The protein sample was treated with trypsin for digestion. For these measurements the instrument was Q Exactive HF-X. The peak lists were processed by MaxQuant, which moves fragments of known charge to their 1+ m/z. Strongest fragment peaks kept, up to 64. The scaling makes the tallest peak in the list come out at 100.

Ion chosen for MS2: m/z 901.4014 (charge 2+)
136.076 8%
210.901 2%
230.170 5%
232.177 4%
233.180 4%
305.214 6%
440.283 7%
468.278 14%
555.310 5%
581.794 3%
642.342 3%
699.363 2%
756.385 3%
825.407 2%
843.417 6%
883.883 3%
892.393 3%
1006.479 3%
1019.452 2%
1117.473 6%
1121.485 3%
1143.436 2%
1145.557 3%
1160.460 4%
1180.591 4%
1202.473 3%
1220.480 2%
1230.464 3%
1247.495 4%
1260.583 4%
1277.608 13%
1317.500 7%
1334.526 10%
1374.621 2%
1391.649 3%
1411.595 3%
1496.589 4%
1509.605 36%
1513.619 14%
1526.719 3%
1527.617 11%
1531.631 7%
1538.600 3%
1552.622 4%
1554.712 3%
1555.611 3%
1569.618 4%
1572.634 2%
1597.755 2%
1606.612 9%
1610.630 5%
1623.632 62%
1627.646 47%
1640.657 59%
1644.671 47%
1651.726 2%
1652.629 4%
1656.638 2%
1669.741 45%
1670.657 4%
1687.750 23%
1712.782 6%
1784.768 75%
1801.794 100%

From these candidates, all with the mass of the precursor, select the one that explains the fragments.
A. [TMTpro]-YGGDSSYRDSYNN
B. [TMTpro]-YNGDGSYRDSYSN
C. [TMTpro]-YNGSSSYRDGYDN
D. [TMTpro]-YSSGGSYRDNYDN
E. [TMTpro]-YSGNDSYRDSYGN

Option D.

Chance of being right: 0.99
Ions assigned: 1801.794 [prec] | 1669.741 [b12] | 468.278 [b1] | 1277.608 [b9] | 1334.526 [y12] | 136.076 [imm(Y)] | 1317.500 [y12-NH3] | 440.283 [a1] | 843.417 [b6] | 305.214 [tag ion] | 555.310 [b2] | 1247.495 [y11] | 1160.460 [y10] | 1260.583 [b9-NH3] | 1526.719 [a11] | 1391.649 [b10] | 642.342 [b3] | 1554.712 [b11] | 1006.479 [b7] | 1145.557 [b8-NH3] | 756.385 [b5] | 581.794 [b8 2+] | 892.393 [prec-H2O 2+] | 1230.464 [y11-NH3] | 699.363 [b4] | 825.407 [b6-H2O] | 1374.621 [b10-NH3] | 1143.436 [y10-NH3] | 1651.726 [b12-H2O]